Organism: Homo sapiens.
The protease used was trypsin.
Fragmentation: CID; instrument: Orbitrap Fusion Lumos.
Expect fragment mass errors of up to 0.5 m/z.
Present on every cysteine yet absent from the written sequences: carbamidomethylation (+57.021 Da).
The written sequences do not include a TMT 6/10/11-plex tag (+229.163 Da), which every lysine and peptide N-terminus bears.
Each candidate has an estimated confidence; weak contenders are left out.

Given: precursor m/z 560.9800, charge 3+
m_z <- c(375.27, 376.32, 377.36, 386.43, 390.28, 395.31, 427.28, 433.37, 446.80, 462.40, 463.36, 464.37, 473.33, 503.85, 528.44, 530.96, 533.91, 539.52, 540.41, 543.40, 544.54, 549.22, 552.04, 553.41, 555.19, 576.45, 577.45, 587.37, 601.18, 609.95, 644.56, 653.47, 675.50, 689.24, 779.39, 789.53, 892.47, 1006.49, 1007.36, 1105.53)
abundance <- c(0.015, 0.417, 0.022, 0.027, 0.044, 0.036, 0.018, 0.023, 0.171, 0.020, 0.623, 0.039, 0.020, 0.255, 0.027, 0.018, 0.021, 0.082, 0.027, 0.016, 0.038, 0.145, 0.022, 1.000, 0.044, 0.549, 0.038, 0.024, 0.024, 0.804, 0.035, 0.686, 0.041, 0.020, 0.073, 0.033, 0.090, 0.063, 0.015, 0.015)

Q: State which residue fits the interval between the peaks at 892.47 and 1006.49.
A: The spacing comes out at 114.02. That corresponds to asparagine (N), residue mass 114.04.

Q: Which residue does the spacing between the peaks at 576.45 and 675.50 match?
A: For a gap of 99.05, the match is valine (V), with residue mass 99.07.

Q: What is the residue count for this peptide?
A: Length: 11 residues.

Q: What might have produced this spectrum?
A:
- DTM[+15.9949]DAINVLSK [firm]

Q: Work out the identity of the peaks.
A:
mz,ion
376.32,y1
377.36,y1 13C
386.43,y5-H2O++
390.28,b5++
395.31,y5++
446.80,b6++
463.36,y2
464.37,y2 13C
503.85,b7++
553.41,b8++
576.45,y3
577.45,y3 13C
609.95,b9++
644.56,b10-H2O++
653.47,b10++
675.50,y4
779.39,b5
789.53,y5
892.47,b6
1006.49,b7
1007.36,b7 13C
1105.53,b8

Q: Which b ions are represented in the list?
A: b5, b6, b7, b8, b9 and b10.

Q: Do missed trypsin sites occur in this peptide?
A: The peptide contains none.